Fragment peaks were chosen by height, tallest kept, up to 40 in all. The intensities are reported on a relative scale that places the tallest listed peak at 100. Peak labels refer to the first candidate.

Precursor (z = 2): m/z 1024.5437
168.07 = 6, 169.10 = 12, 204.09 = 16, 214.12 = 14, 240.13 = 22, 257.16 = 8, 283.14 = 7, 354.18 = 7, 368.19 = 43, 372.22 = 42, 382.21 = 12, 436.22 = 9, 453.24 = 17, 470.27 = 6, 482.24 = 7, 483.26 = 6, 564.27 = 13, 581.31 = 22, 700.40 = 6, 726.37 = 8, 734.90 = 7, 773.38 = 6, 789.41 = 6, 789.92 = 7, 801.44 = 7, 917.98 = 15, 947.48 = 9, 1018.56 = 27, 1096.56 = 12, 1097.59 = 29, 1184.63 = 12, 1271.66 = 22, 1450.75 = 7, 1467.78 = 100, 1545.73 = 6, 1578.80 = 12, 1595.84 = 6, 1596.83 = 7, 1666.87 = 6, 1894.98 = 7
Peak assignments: 372.22 (y_4), 700.40 (y_7 +SLQ), 801.44 (y_8 +T), 1097.59 (y_11 +PAQ), 1184.63 (y_12 +S), 1271.66 (y_13 +S), 1467.78 (y_15 +PV), 1595.84 (y_16 +Q), 1666.87 (y_17 +A), 917.98 (y_19^2 +PA), 214.12 (b_2 +VN), 382.21 (b_4 +PA), 453.24 (b_5 +A), 581.31 (b_6 +Q), 257.16 (y_3-18), 483.26 (y_5-17), 1450.75 (y_15-17), 1578.80 (y_16-17), 789.41 (y_16-18^2), 436.22 (b_5-17), 564.27 (b_6-17), 169.10 (internal PA), 240.13 (internal PAA), 283.14 (internal NPA), 354.18 (internal NPAA), 368.19 (internal PAAQ), 1596.83 (y_16+i)
Top candidate: VNPAAQPVSSPAQTSLQPGAK [high, 99%]
Calculated mass: 2047.0698 Da | Error: +1.5 ppm | Explained intensity: 79% | Cleavages seen: 10 of 20 | Protein: Neuron navigator 2 (NAV2, Q8IVL1) | Observed mass: 2047.073 Da

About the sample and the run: Source organism: Homo sapiens. Sample conditions: run type: fraction series; strain: Hep3B; material: cells; health: hepatocellular carcinoma; method: Q Exactive, data-dependent LC-MS/MS; fraction: fraction 4. The peptide ions were fragmented by HCD.